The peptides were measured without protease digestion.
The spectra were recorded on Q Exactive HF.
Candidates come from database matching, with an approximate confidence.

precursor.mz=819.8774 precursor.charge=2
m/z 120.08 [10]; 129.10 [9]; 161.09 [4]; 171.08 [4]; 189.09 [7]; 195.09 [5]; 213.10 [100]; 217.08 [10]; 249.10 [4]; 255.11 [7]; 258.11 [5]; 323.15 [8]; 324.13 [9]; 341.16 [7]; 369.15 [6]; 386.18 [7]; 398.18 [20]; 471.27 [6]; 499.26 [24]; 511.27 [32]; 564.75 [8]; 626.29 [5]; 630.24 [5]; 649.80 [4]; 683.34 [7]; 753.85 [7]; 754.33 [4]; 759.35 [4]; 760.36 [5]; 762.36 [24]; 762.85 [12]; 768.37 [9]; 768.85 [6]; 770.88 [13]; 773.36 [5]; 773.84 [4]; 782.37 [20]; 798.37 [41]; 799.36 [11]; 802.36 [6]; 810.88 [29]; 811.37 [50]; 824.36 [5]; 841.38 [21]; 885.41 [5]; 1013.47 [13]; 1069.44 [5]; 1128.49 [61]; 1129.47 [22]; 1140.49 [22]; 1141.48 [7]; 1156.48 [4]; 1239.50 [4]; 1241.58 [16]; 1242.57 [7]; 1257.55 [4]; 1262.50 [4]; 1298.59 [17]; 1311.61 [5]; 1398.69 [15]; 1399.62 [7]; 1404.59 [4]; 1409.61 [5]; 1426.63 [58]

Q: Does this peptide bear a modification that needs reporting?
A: No, there is none to report.

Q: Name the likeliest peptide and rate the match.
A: {"DRNLPSDSQDLGQHG": "secure, 99%"}

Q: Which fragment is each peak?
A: 195.09 is y2-H2O, 213.10 is y2, 255.11 is b2-NH3, 323.15 is y3-H2O, 324.13 is y3-NH3, 341.16 is y3, 369.15 is b3-NH3, 386.18 is b3, 398.18 is y4, 471.27 is a4, 499.26 is b4, 511.27 is y5, 564.75 is b10++, 626.29 is y6, 630.24 is PSDSQD internal, 649.80 is b12++, 683.34 is b6, 753.85 is y14-NH3++, 754.33 is y7, 762.36 is y14++, 773.36 is b14-H2O++, 773.84 is b14-NH3++, 782.37 is b14++, 798.37 is b7, 810.88 is prec-H2O++, 811.37 is prec-NH3++, 824.36 is y8-NH3, 841.38 is y8, 885.41 is b8, 1013.47 is b9, 1128.49 is b10, 1140.49 is y11, 1141.48 is y11 isotope, 1241.58 is b11, 1242.57 is b11 isotope, 1298.59 is b12, 1409.61 is b13-NH3, 1426.63 is b13
Likely interfering peptide: TSSTSYNRGDSTFES/2 at m/z 819.85, with 189.09 is b2, 1069.44 is b10, 1156.48 is b11, 1257.55 is b12, 1404.59 is b13